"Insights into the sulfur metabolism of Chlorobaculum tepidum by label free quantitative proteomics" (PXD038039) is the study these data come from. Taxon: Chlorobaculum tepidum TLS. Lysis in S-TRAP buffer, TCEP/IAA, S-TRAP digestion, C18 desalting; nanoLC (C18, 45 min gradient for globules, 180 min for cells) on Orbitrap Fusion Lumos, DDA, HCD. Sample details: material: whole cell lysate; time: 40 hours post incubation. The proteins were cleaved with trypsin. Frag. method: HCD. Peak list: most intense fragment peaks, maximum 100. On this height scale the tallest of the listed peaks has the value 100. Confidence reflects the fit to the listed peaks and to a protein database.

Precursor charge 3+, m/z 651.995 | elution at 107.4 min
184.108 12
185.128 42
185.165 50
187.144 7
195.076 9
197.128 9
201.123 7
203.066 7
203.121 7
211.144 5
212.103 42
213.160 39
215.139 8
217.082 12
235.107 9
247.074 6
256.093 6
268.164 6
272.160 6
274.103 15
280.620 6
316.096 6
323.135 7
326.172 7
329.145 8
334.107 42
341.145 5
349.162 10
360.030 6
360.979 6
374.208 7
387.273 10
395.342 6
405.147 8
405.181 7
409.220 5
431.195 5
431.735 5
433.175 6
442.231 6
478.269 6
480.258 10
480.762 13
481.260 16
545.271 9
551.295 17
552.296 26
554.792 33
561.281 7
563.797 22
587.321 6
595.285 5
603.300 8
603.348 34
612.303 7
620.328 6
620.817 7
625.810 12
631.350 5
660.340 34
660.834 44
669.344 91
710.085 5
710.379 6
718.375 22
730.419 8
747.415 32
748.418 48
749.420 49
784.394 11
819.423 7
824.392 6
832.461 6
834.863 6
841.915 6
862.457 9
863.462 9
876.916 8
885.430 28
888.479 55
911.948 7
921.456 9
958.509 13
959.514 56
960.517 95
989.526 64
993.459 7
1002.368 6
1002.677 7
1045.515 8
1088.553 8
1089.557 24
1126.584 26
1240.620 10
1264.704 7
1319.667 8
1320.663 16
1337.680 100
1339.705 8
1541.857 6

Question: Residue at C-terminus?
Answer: Arginine, R.

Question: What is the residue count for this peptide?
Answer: Length: 18 residues.

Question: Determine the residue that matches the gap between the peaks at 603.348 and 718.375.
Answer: Spacing 115.027 -> aspartate (D), residue mass 115.027.

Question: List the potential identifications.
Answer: LASDMVPNHTGIDSELVR, 99%

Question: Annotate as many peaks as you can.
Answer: {"184.108": "int(PN-CO)", "185.128": "b2", "185.165": "int(LV-CO)", "197.128": "int(VP)", "203.066": "int(SD)", "212.103": "int(PN)", "213.160": "int(LV)", "217.082": "int(SE)", "247.074": "int(DM)", "256.093": "int(ASD-H2O)", "272.160": "b3", "274.103": "int(ASD)", "316.096": "int(SDM-H2O)", "334.107": "int(SDM)", "349.162": "int(PNH)", "387.273": "y3", "405.147": "int(ASDM)", "409.220": "int(HTGI)", "433.175": "int(SDMV)", "554.792": "y10-H2O^2", "563.797": "y10^2", "603.348": "y5", "612.303": "y11-NH3^2", "620.817": "y11^2", "660.340": "y12-H2O^2", "660.834": "y12-NH3^2", "669.344": "y12^2", "718.375": "y6", "784.394": "y14^2", "841.915": "y15^2", "876.916": "y16-NH3^2", "885.430": "y16^2", "888.479": "y8", "911.948": "y17-H2O^2", "989.526": "y9", "1126.584": "y10", "1240.620": "y11", "1319.667": "y12-H2O", "1320.663": "y12-NH3", "1337.680": "y12"}

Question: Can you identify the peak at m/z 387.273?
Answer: m/z 387.273 represents y3, namely the last 3 residues (LVR), charge 1+.

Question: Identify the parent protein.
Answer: Alpha-amylase family protein (CT0304, Q8KFM2), residues 404 to 421.

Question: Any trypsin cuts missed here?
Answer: No missed sites.